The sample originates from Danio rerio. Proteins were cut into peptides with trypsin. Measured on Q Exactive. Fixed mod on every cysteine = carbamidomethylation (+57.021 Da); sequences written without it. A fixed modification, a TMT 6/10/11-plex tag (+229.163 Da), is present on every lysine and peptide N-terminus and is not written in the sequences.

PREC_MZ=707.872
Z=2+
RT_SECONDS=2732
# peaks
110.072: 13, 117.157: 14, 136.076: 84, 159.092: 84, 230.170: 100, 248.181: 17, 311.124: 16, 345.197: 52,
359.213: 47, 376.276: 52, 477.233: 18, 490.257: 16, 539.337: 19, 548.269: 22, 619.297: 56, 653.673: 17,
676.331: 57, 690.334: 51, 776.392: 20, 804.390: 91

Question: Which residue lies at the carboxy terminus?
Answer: Lysine, symbol K.

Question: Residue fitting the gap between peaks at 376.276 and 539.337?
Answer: They sit 163.061 apart, and that matches tyrosine (Y) (residue mass 163.063).

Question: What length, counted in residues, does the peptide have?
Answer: Peptide length = 7 residues.

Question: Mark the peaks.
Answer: 376.276 y1 +K | 539.337 y2 +Y | 359.213 b1 +E | 490.257 b2 +M | 619.297 b3 +E | 690.334 b4 +A | 136.076 Y immonium | 159.092 W immonium | 230.170 whole tag

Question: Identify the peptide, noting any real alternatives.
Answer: {"EMEAWYK": "99%"}

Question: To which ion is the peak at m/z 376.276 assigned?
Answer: m/z 376.276: y1, the last residue (K), charge 1+.